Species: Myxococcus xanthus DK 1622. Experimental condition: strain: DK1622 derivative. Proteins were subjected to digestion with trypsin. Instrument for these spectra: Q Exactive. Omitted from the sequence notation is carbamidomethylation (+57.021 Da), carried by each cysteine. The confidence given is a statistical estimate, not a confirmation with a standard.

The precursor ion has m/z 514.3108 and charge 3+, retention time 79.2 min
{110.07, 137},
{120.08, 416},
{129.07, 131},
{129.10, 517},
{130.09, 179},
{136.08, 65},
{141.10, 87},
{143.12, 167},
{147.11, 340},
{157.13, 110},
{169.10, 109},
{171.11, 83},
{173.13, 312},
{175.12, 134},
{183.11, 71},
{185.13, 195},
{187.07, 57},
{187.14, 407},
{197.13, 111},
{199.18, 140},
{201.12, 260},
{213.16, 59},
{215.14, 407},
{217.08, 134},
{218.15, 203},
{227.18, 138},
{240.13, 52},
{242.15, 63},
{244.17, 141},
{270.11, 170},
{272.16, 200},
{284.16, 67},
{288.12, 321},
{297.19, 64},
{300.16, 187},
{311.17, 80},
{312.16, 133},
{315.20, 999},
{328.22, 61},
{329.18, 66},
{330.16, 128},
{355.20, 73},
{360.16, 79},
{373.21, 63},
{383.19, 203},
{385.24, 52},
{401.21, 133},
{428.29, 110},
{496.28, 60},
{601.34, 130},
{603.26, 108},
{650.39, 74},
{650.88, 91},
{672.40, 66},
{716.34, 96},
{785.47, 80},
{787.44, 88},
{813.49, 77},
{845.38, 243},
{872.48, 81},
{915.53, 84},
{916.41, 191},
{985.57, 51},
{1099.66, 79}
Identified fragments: 147.11 = y1 +K, 218.15 = y2 +A, 315.20 = y3 +P, 428.29 = y4 +I, 787.44 = y7 +DMI, 915.53 = y8 +K, 1099.66 = y10 +AL, 650.39 = y12^2 +SI, 129.07 = b2 +AG, 242.15 = b3 +I, 329.18 = b4 +S, 129.10 = y1-18, 130.09 = y1-17, 201.12 = y2-17, 297.19 = y3-18, 311.17 = b4-18, 272.16 = SIA internal, 360.16 = DMI internal, 385.24 = ISIA internal, 650.88 = y12^2 iso1
Best hit: AGISIALKDMIIPAK
Confidence in the match: 0.99
Chemical formula: C70H125N17O19S; Calculated monoisotopic mass: 1539.9058 Da; Error: +3.1 ppm; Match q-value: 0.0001; From protein: DNA-directed RNA polymerase subunit beta' (rpoC, Q1D7U2); Taxon: Myxococcus xanthus; Measured neutral mass: 1539.911 Da